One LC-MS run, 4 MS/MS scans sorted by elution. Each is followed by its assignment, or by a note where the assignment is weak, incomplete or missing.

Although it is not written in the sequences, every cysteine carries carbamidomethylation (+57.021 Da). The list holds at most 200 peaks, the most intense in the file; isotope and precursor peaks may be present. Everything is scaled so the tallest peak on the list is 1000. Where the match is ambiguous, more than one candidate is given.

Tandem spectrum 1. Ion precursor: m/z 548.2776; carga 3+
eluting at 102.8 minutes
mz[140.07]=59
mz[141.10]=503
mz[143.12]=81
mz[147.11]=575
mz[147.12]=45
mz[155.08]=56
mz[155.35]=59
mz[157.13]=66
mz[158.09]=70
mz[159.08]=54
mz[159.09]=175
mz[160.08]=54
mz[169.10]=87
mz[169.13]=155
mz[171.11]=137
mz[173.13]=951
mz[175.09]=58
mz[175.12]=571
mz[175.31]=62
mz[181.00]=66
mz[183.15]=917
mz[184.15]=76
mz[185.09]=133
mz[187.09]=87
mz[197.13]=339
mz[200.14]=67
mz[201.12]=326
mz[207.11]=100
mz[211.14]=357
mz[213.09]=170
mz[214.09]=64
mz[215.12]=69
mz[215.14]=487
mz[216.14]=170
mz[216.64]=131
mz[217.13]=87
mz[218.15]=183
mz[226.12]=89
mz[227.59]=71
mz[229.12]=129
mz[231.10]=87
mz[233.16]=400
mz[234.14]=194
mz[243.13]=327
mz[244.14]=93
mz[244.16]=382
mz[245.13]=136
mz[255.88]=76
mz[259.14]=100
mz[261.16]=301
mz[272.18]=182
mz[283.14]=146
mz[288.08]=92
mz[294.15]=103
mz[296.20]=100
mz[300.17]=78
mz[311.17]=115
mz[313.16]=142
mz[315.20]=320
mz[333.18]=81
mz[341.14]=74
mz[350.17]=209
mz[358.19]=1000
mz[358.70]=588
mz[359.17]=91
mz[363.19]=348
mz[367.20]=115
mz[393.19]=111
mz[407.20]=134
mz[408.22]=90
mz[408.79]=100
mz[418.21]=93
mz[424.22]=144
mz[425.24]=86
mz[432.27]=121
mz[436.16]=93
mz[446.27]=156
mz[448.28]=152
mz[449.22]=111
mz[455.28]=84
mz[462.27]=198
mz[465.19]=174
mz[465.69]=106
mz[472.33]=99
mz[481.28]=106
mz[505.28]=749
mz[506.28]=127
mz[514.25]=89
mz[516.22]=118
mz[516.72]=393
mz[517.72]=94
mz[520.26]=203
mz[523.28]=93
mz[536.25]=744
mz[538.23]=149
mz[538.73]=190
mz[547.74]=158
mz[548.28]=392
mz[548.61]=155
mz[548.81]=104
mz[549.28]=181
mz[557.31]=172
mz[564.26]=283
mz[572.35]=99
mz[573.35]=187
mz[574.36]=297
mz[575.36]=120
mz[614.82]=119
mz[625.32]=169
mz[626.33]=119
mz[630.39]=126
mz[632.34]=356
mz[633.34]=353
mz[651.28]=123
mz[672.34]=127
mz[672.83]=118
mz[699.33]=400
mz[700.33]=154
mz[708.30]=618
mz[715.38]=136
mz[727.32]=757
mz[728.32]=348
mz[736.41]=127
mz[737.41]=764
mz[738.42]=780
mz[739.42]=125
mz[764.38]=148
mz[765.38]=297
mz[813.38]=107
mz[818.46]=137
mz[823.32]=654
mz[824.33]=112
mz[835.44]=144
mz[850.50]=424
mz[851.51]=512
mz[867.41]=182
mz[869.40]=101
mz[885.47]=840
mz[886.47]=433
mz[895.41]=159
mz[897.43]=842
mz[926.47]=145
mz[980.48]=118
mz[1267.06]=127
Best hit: IWDDGIIDPADTRR
Probability correct: 45%
Close rivals: LWDDGIIDPADTRR (45%)
The sequence fits with Ile and with Leu.
Peaks accounted for (first sequence): 158.09 y1-NH3, 159.09 immonium W, 175.12 y1, 216.64 y3^2+, 272.18 a2, 300.17 b2, 358.19 y6^2+, 358.70 y6^2+ M+1, 407.20 y7-NH3^2+, 432.27 y3, 557.31 y10^2+, 614.82 y11^2+, 672.34 y12^2+, 715.38 y6, 765.38 y13^2+, 813.38 y7-NH3, 926.47 y8-NH3

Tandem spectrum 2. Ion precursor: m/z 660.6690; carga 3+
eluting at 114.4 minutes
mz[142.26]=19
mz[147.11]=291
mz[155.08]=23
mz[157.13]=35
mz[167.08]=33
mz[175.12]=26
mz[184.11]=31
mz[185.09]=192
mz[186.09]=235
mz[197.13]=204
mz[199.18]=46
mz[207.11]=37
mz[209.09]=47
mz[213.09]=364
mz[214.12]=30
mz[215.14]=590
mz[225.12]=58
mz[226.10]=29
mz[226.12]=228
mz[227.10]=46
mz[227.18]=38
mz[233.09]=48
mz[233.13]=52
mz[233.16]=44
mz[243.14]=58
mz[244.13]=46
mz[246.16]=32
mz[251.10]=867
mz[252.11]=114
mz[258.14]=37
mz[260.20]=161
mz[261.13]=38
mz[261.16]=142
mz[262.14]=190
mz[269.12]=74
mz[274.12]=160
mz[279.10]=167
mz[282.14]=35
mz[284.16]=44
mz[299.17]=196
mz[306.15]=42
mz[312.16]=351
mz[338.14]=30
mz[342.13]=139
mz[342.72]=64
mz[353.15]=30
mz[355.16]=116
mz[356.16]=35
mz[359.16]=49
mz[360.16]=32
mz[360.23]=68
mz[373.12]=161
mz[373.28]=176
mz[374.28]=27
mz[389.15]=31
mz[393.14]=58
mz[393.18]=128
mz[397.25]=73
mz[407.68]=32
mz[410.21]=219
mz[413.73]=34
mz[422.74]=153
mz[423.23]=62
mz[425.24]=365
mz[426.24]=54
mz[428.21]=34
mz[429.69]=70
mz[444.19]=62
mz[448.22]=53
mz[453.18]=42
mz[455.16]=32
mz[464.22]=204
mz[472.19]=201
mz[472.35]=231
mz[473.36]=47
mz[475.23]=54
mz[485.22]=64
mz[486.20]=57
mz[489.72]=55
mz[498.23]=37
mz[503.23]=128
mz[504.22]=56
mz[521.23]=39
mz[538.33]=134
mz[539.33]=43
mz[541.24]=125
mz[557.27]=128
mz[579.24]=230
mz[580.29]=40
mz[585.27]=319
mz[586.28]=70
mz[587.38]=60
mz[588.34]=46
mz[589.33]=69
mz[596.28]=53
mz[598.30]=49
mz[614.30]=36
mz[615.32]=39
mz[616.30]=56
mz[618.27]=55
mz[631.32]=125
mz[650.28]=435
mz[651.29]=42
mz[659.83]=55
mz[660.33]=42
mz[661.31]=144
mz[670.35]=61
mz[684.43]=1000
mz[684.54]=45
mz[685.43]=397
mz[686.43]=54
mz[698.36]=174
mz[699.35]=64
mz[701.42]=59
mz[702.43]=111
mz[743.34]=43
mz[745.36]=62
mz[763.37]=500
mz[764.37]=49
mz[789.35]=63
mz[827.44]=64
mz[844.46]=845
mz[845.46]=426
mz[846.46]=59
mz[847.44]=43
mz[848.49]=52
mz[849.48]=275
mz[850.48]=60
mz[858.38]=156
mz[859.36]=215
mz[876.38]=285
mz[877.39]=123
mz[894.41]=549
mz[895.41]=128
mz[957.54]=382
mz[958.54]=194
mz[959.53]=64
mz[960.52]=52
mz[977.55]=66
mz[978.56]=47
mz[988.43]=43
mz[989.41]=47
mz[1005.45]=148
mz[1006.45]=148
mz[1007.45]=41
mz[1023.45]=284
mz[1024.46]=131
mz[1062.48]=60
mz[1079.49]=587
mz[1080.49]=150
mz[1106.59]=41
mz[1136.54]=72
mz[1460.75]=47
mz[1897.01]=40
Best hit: DYNKPGNSFICPDVLIK
Probability correct: 99%
Close rivals: none found
Peaks accounted for: 147.11 y1, 251.10 a2, 252.11 a2 M+1, 260.20 y2, 269.12 int PGN, 279.10 b2, 312.16 int PDV, 342.72 y6^2+, 356.16 int PGNS, 373.12 int CPD, 373.28 y3, 374.28 y3 M+1, 393.14 b3, 413.73 y7-H2O^2+, 422.74 y7^2+, 423.23 y7^2+ M+1, 425.24 int PDVL, 426.24 int PDVL M+1, 429.69 b8-H2O^2+, 472.19 int CPDV, 472.35 y4, 473.36 y4 M+1, 486.20 int ICPD, 521.23 b4, 538.33 int PDVLI, 539.33 int PDVLI M+1, 587.38 y5, 684.43 y6, 685.43 y6 M+1, 686.43 y6 M+2, 789.35 b7, 827.44 y7-NH3, 844.46 y7, 845.46 y7 M+1, 846.46 y7 M+2, 858.38 b8-H2O, 859.36 b8-NH3, 876.38 b8, 877.39 b8 M+1, 957.54 y8, 958.54 y8 M+1, 1005.45 b9-H2O, 1006.45 b9-H2O M+1, 1007.45 b9-H2O M+2, 1023.45 b9, 1024.46 b9 M+1, 1136.54 b10
Likely also present: DPEQFIEVVNK [z=2] - 213.09 b2, 261.16 y2, 342.13 b3, 360.23 y3, 588.34 y5, 701.42 y6, 848.49 y7

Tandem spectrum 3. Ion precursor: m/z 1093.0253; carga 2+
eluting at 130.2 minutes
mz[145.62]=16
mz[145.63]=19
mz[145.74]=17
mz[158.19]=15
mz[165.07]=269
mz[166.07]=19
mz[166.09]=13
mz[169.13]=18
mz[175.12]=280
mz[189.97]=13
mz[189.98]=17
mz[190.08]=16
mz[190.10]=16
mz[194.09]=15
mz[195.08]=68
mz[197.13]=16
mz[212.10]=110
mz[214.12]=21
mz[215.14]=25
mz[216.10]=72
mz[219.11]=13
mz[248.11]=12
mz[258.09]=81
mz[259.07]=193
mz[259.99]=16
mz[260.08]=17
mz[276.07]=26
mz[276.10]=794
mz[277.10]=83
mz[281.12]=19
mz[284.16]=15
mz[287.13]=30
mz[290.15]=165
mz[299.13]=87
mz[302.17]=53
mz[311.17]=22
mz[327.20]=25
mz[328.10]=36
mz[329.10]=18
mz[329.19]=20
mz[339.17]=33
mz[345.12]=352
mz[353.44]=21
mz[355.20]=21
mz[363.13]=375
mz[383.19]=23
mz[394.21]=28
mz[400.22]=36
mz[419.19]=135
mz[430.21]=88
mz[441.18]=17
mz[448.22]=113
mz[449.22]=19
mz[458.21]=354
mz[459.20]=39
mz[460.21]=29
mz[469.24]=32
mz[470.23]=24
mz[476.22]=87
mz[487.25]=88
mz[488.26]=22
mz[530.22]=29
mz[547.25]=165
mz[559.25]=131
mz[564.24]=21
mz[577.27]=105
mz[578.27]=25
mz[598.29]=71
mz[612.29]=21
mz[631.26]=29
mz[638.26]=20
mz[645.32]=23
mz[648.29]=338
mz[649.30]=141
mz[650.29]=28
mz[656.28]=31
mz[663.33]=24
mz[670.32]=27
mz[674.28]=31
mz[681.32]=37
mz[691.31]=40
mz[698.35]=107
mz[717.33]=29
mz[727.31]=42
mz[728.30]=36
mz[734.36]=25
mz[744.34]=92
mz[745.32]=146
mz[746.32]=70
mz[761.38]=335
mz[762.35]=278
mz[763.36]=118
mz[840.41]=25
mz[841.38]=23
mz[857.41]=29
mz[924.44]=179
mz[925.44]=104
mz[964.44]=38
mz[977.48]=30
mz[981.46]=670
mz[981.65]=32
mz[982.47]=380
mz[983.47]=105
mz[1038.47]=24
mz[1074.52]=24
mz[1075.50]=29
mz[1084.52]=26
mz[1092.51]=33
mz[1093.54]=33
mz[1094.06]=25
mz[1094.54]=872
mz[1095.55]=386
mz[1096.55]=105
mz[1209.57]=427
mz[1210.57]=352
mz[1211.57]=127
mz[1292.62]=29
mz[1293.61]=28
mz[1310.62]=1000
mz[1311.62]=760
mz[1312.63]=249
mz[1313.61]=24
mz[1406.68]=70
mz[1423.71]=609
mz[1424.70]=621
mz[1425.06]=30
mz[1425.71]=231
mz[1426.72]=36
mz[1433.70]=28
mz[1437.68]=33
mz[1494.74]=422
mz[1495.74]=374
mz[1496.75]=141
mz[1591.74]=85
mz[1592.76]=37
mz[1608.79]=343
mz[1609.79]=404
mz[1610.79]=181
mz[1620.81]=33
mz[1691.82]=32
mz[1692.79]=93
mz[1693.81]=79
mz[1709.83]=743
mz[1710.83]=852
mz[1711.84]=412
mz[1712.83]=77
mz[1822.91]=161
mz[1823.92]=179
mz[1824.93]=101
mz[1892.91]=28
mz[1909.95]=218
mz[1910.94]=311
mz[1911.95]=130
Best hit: M[+15.9949]QSITNALTDLGYLTQEDR
Probability correct: 99%
Close rivals: none found
Peaks accounted for: 175.12 y1, 197.13 int IT-H2O, 212.10 b2-CH4SO, 215.14 int IT, 216.10 int QS, 258.09 b2-H2O, 259.07 b2-NH3, 260.08 b2-NH3 M+1, 276.10 b2, 277.10 b2 M+1, 284.16 int SIT-H2O, 287.13 int TNA, 290.15 y2, 299.13 b3-CH4SO, 302.17 int SIT, 345.12 b3-H2O, 363.13 b3, 400.22 int ITNA, 419.19 y3, 448.22 a4, 458.21 b4-H2O, 476.22 b4, 530.22 y4-NH3, 547.25 y4, 559.25 b5-H2O, 577.27 b5, 578.27 b5 M+1, 631.26 y5-NH3, 648.29 y5, 649.30 y5 M+1, 674.28 b6-NH3, 691.31 b6, 698.35 b7-CH4SO, 745.32 b7-NH3, 746.32 b7-NH3 M+1, 761.38 y6, 857.41 b8-H2O, 924.44 y7, 925.44 y7 M+1, 964.44 y8-NH3, 981.46 y8, 982.47 y8 M+1, 983.47 y8 M+2, 1084.52 prec-NH3^2+, 1209.57 y10, 1210.57 y10 M+1, 1211.57 y10 M+2, 1293.61 y11-NH3, 1310.62 y11, 1311.62 y11 M+1, 1312.63 y11 M+2, 1423.71 y12, 1424.70 y12 M+1, 1425.71 y12 M+2, 1426.72 y12 M+3, 1494.74 y13, 1495.74 y13 M+1, 1496.75 y13 M+2, 1591.74 y14-NH3, 1592.76 y14-NH3 M+1, 1608.79 y14, 1609.79 y14 M+1, 1610.79 y14 M+2, 1691.82 y15-H2O, 1692.79 y15-NH3, 1709.83 y15, 1710.83 y15 M+1, 1711.84 y15 M+2, 1712.83 y15 M+3, 1822.91 y16, 1823.92 y16 M+1, 1824.93 y16 M+2, 1892.91 y17-NH3, 1909.95 y17

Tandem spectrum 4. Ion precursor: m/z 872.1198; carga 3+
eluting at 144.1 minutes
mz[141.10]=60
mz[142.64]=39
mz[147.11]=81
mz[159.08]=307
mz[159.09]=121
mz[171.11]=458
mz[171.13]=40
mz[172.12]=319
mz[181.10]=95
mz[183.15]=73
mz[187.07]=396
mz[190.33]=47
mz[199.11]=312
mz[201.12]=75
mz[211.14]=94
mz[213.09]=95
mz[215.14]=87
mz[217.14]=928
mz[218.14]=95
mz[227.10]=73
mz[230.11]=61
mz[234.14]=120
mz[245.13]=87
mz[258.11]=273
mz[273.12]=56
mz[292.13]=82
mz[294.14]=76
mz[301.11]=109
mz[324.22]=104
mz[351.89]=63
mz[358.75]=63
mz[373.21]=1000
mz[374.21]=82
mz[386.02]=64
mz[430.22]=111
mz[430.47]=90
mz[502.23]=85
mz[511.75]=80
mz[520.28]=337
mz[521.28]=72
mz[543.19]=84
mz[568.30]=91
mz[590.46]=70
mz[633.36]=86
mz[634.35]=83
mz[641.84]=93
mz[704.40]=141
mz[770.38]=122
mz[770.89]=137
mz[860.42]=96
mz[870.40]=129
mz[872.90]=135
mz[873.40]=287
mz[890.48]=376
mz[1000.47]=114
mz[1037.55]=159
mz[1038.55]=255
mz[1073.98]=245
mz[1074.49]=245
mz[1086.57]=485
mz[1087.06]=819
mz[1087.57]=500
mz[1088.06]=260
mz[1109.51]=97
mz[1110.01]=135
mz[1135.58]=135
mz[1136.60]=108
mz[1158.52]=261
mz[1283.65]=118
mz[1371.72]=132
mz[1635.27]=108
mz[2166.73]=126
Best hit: MLPTPPLDHELGYLFWALFPEK
Probability correct: 90%
Close rivals: none found
Peaks accounted for: 147.11 y1, 159.09 immonium W, 217.14 a2, 218.14 a2 M+1, 245.13 b2, 373.21 y3, 374.21 y3 M+1, 520.28 y4, 521.28 y4 M+1, 633.36 y5, 704.40 y6, 890.48 y7, 1037.55 y8, 1086.57 y18^2+, 1087.06 y18^2+ M+1, 1087.57 y18^2+ M+2, 1088.06 y18^2+ M+3, 1283.65 b12-H2O

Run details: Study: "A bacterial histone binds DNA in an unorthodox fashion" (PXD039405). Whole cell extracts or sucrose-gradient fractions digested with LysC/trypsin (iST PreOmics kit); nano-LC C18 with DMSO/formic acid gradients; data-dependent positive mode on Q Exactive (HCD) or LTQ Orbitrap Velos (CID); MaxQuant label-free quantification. Digest: trypsin. Peptides were fragmented with HCD.